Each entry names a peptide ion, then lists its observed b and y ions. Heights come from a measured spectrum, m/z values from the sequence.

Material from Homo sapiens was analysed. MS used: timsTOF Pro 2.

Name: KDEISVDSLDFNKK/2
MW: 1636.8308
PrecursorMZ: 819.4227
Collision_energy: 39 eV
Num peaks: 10
373.172 58 b3
536.319 45 y4
651.346 62 y5
851.462 62 y7
966.489 59 y8
1102.526 15 b10
1152.589 49 y10
1265.674 100 y11
1363.638 48 b12
1491.733 49 b13

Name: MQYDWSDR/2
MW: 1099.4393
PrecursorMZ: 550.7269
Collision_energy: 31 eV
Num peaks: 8
260.106 94 b2
290.146 96 y2
377.178 99 y3
538.197 76 b4
563.257 100 y4
678.284 95 y5
841.348 91 y6
969.406 57 y7

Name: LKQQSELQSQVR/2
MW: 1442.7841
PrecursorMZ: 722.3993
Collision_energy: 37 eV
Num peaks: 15
274.187 55 y2
370.245 100 b3
402.246 86 y3
489.278 78 y4
617.337 77 y5
714.378 79 b6
730.421 82 y6
827.462 66 b7
859.463 44 y7
946.495 54 y8
955.521 65 b8
1042.553 50 b9
1074.554 49 y9
1202.612 73 y10
1330.707 40 y11

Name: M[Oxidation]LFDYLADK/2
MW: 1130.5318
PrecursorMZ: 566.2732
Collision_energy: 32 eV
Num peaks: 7
408.195 48 b3
446.261 56 y4
523.222 58 b4
609.324 37 y5
724.351 55 y6
871.420 100 y7
984.504 20 y8

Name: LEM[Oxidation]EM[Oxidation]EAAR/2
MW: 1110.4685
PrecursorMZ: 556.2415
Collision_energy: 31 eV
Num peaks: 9
317.193 28 y3
390.169 100 b3
446.236 44 y4
519.212 22 b4
593.271 39 y5
722.314 26 y6
866.327 36 b7
869.349 91 y7
998.392 14 y8

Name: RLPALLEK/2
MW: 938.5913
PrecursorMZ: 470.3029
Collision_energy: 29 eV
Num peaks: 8
276.155 54 y2
367.245 38 b3
438.282 35 b4
551.366 58 b5
573.361 19 y5
664.450 71 b6
783.497 35 y7
793.493 100 b7

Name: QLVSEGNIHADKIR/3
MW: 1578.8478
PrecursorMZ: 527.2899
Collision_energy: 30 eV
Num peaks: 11
370.214 100 y6^2
416.298 50 y3
512.288 76 y9^2
531.325 73 y4
576.810 92 y10^2
582.786 38 b11^2
602.362 46 y5
620.326 73 y11^2
669.860 98 y12^2
703.375 45 b13^2
739.421 94 y6

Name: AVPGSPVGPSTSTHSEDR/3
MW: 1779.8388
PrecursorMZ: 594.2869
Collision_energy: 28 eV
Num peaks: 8
506.221 81 y4
558.749 81 y10^2
587.260 84 y11^2
685.321 71 y13^2
728.837 72 y14^2
757.348 84 y15^2
805.874 100 y16^2
1116.492 46 y10

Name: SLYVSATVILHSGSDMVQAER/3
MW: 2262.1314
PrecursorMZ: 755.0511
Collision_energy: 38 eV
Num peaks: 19
364.187 66 b3
463.255 33 b4
503.257 30 y4
602.326 13 y5
608.772 100 y11^2
621.324 82 b6
665.314 76 y12^2
721.856 91 y13^2
821.914 57 y15^2
857.433 46 y16^2
900.949 43 y17^2
934.524 39 b9
950.483 50 y18^2
992.447 51 y9
1032.015 23 y19^2
1079.479 34 y10
1184.667 29 b11
1216.537 47 y11
1329.622 34 y12

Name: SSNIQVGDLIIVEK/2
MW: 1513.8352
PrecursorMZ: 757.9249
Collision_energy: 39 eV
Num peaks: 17
289.114 88 b3
375.224 87 y3
402.198 70 b4
488.308 52 y4
530.257 53 b5
601.392 30 y5
629.325 53 b6
686.347 17 b7
829.503 61 y7
886.524 69 y8
914.458 59 b9
985.593 100 y9
1027.542 44 b10
1113.651 56 y10
1140.626 33 b11
1226.735 18 y11
1239.694 56 b12

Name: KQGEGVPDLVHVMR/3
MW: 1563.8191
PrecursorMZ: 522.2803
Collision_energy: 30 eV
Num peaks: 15
377.723 100 y6^2
443.225 80 b4
483.763 90 y8^2
500.246 89 b5
542.287 80 y4
580.807 77 b11^2
599.315 64 b6
641.355 7 y5
654.840 68 y12^2
718.869 79 y13^2
811.394 38 b8
869.466 49 y7
924.479 35 b9
966.519 73 y8
1023.547 82 b10